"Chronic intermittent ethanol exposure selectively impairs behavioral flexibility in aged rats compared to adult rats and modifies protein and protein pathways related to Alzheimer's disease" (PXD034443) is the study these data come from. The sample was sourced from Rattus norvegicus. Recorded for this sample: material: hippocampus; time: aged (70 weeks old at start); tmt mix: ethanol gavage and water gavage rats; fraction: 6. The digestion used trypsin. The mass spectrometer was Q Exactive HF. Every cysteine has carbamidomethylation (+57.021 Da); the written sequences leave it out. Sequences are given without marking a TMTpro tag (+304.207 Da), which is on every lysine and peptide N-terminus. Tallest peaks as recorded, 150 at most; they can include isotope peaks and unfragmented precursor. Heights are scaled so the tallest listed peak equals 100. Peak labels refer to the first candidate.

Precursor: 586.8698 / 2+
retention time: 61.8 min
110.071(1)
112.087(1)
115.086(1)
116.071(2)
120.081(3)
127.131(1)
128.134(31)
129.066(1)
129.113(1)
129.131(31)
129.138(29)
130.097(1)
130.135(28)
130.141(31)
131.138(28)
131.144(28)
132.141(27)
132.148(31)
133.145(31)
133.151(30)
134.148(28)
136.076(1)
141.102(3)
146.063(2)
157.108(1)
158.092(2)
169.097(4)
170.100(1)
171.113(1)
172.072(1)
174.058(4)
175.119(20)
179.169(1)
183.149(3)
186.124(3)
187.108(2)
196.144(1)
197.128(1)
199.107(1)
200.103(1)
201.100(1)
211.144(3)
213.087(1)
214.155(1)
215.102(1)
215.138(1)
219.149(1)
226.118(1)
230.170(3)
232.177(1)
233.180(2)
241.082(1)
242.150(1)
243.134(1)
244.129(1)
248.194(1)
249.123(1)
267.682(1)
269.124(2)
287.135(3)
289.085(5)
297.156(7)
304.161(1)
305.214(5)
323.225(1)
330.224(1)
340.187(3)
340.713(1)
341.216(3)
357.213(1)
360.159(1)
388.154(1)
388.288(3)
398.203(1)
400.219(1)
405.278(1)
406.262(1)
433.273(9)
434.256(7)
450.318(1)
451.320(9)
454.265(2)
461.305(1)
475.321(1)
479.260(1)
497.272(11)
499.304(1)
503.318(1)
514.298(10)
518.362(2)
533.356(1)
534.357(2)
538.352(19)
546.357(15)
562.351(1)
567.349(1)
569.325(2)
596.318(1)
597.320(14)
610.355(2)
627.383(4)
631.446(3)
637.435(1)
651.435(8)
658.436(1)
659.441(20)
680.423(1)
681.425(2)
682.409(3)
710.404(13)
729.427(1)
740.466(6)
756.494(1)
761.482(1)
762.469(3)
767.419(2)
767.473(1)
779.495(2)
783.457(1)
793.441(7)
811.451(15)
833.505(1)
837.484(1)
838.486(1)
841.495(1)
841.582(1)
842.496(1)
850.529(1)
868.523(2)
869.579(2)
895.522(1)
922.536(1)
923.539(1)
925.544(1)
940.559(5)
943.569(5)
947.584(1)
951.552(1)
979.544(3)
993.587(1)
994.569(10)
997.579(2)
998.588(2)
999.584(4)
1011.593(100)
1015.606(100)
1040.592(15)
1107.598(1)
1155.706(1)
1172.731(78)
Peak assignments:
ion	m/z
y1 +R	175.119
y2 +E	304.161
y4 +PL	514.298
y5 +L	627.383
y6 +L	740.466
b1 +Q	433.273
b2 +L	546.357
b3 +L	659.441
b4 +P	756.494
b5 +L	869.579
y1-H2O	157.108
y1-NH3	158.092
y2-NH3	287.135
y3-NH3	400.219
y4-NH3	497.272
y5-NH3	610.355
a1	405.278
a2	518.362
a3	631.446
a5	841.582
parent	1172.731
Imm-R-NH3	112.087
Imm-R	129.113
cleaved tag	305.214
reporter ion	127.131
reporter ion	128.134
reporter ion	129.131
reporter ion	129.138
reporter ion	130.135
reporter ion	130.141
reporter ion	131.138
reporter ion	131.144
reporter ion	132.141
reporter ion	132.148
reporter ion	133.145
reporter ion	133.151
reporter ion	134.148
Top candidate: QLLPLER (98%)
Molecular formula: C47[13C]7H94N12[15N]2O14
Precursor error: +0.1 ppm
Explained intensity: 54%
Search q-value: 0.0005
From protein: Calcium/calmodulin-dependent protein kinase kinase 1 (Camkk1, P97756)
Protein positions: 189-195
Residues whose order the peaks leave open: none